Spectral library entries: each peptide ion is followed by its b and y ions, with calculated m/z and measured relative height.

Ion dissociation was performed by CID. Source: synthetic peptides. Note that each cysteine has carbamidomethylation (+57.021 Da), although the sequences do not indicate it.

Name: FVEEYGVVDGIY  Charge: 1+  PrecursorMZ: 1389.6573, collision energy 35
* [467.214, 1] y4
* [505.229, 1] b4
* [566.282, 1] y5
* [665.350, 1] y6
* [668.293, 2] b5
* [722.372, 2] y7
* [725.314, 3] b6
* [824.383, 16] b7
* [885.435, 3] y8
* [923.451, 18] b8
* [1014.478, 1] y9
* [1038.478, 10] b9
* [1095.499, 12] b10
* [1143.520, 2] y10
* [1208.583, 100] b11
* [1242.589, 1] y11

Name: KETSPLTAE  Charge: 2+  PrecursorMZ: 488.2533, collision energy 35
* [148.060, 25] y1
* [219.098, 43] y2
* [258.145, 3] b2
* [320.145, 28] y3
* [328.684, 1] b6 2+
* [359.193, 15] b3
* [379.208, 6] b7 2+
* [414.727, 23] b8 2+
* [433.229, 3] y4
* [446.225, 46] b4
* [530.282, 57] y5
* [543.277, 2] b5
* [617.314, 15] y6
* [656.361, 58] b6
* [718.362, 5] y7
* [757.409, 100] b7
* [828.446, 94] b8
* [847.404, 1] y8

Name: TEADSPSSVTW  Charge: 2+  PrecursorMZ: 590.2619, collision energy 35
* [205.097, 44] y1
* [231.098, 8] b2
* [302.135, 4] b3
* [306.145, 95] y2
* [405.213, 12] y3
* [417.162, 17] b4
* [492.245, 15] y4
* [504.194, 69] b5
* [579.277, 10] y5
* [601.246, 2] b6
* [676.330, 100] y6
* [688.278, 15] b7
* [763.362, 26] y7
* [775.310, 14] b8
* [874.379, 99] b9
* [878.389, 3] y8
* [949.426, 4] y9
* [975.427, 96] b10
* [1078.469, 1] y10

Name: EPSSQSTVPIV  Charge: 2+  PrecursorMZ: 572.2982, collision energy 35
* [227.103, 1] b2
* [231.170, 1] y2
* [314.135, 1] b3
* [328.223, 61] y3
* [401.167, 2] b4
* [427.292, 5] y4
* [528.339, 9] y5
* [529.225, 5] b5
* [615.371, 2] y6
* [616.257, 6] b6
* [717.305, 3] b7
* [743.430, 1] y7
* [816.373, 100] b8
* [830.462, 1] y8
* [913.426, 2] b9
* [917.494, 1] y9
* [1014.547, 1] y10
* [1026.510, 10] b10

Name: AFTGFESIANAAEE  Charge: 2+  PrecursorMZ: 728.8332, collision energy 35
* [219.113, 1] b2
* [277.103, 16] y2
* [320.160, 4] b3
* [348.140, 13] y3
* [377.182, 1] b4
* [419.177, 13] y4
* [524.250, 14] b5
* [533.220, 43] y5
* [604.257, 100] y6
* [653.293, 37] b6
* [717.341, 18] y7
* [740.325, 10] b7
* [804.373, 37] y8
* [853.409, 73] b8
* [924.446, 51] b9
* [933.416, 19] y9
* [1038.489, 22] b10
* [1080.484, 3] y10
* [1109.526, 33] b11
* [1137.506, 9] y11
* [1180.563, 59] b12
* [1238.554, 1] y12
* [1309.606, 38] b13
* [1385.622, 1] y13

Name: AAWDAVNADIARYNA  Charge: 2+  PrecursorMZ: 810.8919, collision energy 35
* [329.161, 1] b3
* [367.161, 5] y3
* [444.188, 3] b4
* [447.227, 1] y8 2+
* [504.249, 1] y9 2+
* [515.225, 6] b5
* [523.262, 13] y4
* [594.299, 10] y5
* [614.293, 12] b6
* [627.815, 15] b12 2+
* [707.383, 4] y6
* [709.347, 17] b13 2+
* [728.336, 6] b7
* [766.368, 100] b14 2+
* [775.373, 18] y14 2+
* [799.373, 8] b8
* [822.410, 8] y7
* [893.448, 6] y8
* [914.400, 6] b9
* [1007.490, 15] y9
* [1027.484, 6] b10
* [1098.521, 9] b11
* [1106.559, 5] y10
* [1177.596, 2] y11
* [1254.623, 16] b12
* [1292.623, 2] y12
* [1417.686, 7] b13

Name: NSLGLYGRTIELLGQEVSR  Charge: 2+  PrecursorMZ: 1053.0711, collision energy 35
* [315.166, 2] b3
* [361.219, 9] y3
* [372.188, 2] b4
* [485.272, 3] b5
* [490.262, 9] y4
* [538.298, 1] b10 2+
* [572.322, 3] y10 2+
* [602.820, 7] b11 2+
* [618.321, 14] y5
* [622.846, 3] y11 2+
* [648.335, 5] b6
* [659.362, 4] b12 2+
* [675.342, 29] y6
* [700.896, 4] y12 2+
* [705.357, 1] b7
* [715.904, 5] b13 2+
* [744.414, 3] b14 2+
* [788.426, 19] y7
* [808.444, 6] b15 2+
* [810.939, 17] y14 2+
* [861.458, 23] b8
* [867.481, 16] y15 2+
* [872.965, 10] b16 2+
* [895.992, 19] y16 2+
* [901.510, 100] y8
* [922.499, 41] b17 2+
* [952.534, 19] y17 2+
* [962.505, 17] b9
* [966.015, 16] b18 2+
* [996.050, 37] y18 2+
* [1075.589, 9] b10
* [1143.637, 17] y10
* [1204.632, 94] b11
* [1244.684, 41] y11
* [1317.716, 31] b12
* [1400.786, 2] y12
* [1430.800, 37] b13
* [1457.807, 6] y13
* [1487.822, 10] b14
* [1615.880, 11] b15
* [1620.870, 1] y14
* [1744.923, 32] b16
* [1843.991, 5] b17
* [1904.060, 3] y17
* [1931.023, 17] b18

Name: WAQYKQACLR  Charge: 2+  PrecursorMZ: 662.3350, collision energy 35
* [258.124, 9] b2
* [288.203, 4] y2
* [324.168, 1] y5 2+
* [339.174, 3] b5 2+
* [386.182, 20] b3
* [388.216, 6] y6 2+
* [403.203, 8] b6 2+
* [438.722, 5] b7 2+
* [448.234, 14] y3
* [469.747, 7] y7 2+
* [519.271, 34] y4
* [533.777, 11] y8 2+
* [549.246, 20] b4
* [569.295, 40] y9 2+
* [575.279, 13] b9 2+
* [647.329, 100] y5
* [677.341, 4] b5
* [775.424, 50] y6
* [805.399, 10] b6
* [876.436, 4] b7
* [938.488, 52] y7
* [1036.467, 3] b8
* [1066.546, 17] y8
* [1137.583, 4] y9
* [1149.551, 13] b9

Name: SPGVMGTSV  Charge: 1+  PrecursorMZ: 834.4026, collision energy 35
* [242.114, 3] b3
* [306.166, 6] y3
* [341.182, 24] b4
* [363.187, 4] y4
* [472.222, 78] b5
* [494.228, 100] y5
* [529.244, 24] b6
* [593.296, 11] y6
* [630.292, 71] b7
* [650.318, 37] y7
* [717.324, 70] b8
* [747.371, 23] y8

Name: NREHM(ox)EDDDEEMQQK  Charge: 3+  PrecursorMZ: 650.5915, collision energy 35
* [269.130, 13] b4 2+
* [271.151, 8] b2
* [275.171, 8] y2
* [332.160, 1] y5 2+
* [342.648, 26] b5 2+
* [396.681, 4] y6 2+
* [400.194, 12] b3
* [403.230, 8] y3
* [407.169, 23] b6 2+
* [454.195, 2] y7 2+
* [464.683, 45] b7 2+
* [522.196, 81] b8 2+
* [534.270, 57] y4
* [537.253, 100] b4
* [569.222, 4] y9 2+
* [579.709, 67] b9 2+
* [644.231, 26] b10 2+
* [663.313, 28] y5
* [684.288, 12] b5
* [707.261, 18] y11 2+
* [708.752, 53] b11 2+
* [774.272, 45] b12 2+
* [775.790, 27] y12 2+
* [792.356, 40] y6
* [813.331, 4] b6
* [838.302, 49] b13 2+
* [840.312, 7] y13 2+
* [902.331, 61] b14 2+
* [907.383, 38] y7
* [918.362, 1] y14 2+
* [928.358, 3] b7
* [1022.410, 29] y8
* [1043.385, 3] b8
* [1137.436, 23] y9
* [1158.412, 3] b9
* [1266.479, 10] y10
* [1287.454, 1] b10
* [1413.514, 2] y11
* [1416.497, 1] b11
* [1547.537, 1] b12

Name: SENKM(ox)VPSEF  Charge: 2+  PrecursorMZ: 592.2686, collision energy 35
* [166.086, 1] y1
* [217.082, 5] b2
* [295.129, 3] y2
* [331.125, 1] b3
* [353.165, 1] b6 2+
* [382.161, 2] y3
* [401.692, 3] b7 2+
* [427.210, 1] y7 2+
* [445.208, 2] b8 2+
* [459.220, 2] b4
* [479.214, 94] y4
* [484.231, 3] y8 2+
* [509.729, 40] b9 2+
* [548.753, 2] y9 2+
* [578.282, 4] y5
* [606.255, 3] b5
* [705.324, 100] b6
* [725.317, 1] y6
* [802.376, 5] b7
* [853.412, 3] y7
* [889.408, 6] b8
* [967.455, 9] y8
* [1018.451, 6] b9

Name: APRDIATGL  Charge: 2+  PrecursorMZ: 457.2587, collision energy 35
* [132.102, 4] y1
* [169.097, 1] b2
* [189.123, 50] y2
* [220.616, 1] b4 2+
* [290.171, 46] y3
* [312.677, 1] b6 2+
* [325.198, 3] b3
* [361.208, 12] y4
* [363.201, 10] b7 2+
* [373.214, 1] y7 2+
* [391.711, 40] b8 2+
* [421.740, 6] y8 2+
* [440.225, 20] b4
* [474.292, 1] y5
* [553.309, 20] b5
* [589.319, 1] y6
* [624.346, 92] b6
* [725.394, 100] b7
* [745.420, 2] y7
* [782.416, 35] b8
* [842.473, 1] y8

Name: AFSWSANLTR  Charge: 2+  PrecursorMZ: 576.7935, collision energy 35
* [175.119, 6] y1
* [219.113, 15] b2
* [276.167, 14] y2
* [306.145, 17] b3
* [389.251, 10] y3
* [424.225, 7] y7 2+
* [467.741, 43] y8 2+
* [492.224, 13] b4
* [503.294, 34] y4
* [541.275, 10] y9 2+
* [574.331, 1] y5
* [650.293, 9] b6
* [661.363, 100] y6
* [764.336, 3] b7
* [847.442, 37] y7
* [877.420, 7] b8
* [934.474, 74] y8
* [978.468, 5] b9